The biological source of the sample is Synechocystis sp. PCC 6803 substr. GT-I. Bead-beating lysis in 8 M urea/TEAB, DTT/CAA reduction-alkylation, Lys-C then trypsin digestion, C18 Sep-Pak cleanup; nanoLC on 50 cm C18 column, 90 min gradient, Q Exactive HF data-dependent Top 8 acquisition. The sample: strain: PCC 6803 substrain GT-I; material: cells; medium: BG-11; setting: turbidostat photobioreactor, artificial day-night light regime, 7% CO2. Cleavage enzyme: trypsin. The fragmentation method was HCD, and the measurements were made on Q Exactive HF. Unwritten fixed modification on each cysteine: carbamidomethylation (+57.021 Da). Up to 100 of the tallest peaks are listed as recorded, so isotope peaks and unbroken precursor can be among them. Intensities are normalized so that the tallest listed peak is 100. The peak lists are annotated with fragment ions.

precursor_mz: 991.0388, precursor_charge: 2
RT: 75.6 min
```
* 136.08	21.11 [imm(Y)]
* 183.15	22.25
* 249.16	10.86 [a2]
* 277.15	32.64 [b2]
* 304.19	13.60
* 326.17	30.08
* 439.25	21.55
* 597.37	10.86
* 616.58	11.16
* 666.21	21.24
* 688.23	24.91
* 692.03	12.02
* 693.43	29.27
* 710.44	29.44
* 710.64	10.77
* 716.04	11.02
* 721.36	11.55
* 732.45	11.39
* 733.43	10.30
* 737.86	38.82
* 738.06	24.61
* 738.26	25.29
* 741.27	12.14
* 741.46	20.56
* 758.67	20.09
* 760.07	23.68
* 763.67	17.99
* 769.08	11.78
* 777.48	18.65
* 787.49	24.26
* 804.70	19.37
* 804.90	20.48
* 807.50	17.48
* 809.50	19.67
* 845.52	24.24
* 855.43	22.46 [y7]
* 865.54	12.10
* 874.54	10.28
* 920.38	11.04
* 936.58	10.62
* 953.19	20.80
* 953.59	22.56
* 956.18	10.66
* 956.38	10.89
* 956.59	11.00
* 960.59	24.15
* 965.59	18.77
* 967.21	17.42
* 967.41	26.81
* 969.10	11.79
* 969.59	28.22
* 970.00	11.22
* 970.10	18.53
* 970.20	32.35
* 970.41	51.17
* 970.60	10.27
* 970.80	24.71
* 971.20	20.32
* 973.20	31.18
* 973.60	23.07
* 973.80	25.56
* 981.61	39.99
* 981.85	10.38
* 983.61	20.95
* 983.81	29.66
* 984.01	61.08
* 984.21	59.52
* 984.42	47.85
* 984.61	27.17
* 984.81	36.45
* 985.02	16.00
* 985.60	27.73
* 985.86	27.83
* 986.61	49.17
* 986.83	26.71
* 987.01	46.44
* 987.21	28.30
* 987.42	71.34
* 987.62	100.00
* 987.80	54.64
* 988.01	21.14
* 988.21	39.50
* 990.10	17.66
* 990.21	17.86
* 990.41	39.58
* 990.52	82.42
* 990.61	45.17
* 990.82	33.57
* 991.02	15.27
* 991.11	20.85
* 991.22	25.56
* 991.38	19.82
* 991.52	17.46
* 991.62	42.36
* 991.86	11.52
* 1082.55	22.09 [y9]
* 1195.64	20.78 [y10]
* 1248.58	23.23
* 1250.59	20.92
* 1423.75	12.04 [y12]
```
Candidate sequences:
1) LYAPLDIINIYLLDGM[+15.9949]K [90%]
Modified residues: oxidation on M16 | Error: -0.6 ppm | Taxon: Synechocystis sp. | Neutral mass: 1980.063 Da | Order not shown by the fragments: L1-Y2, A3-L5, D6-I7, N9-I10, Y11-K17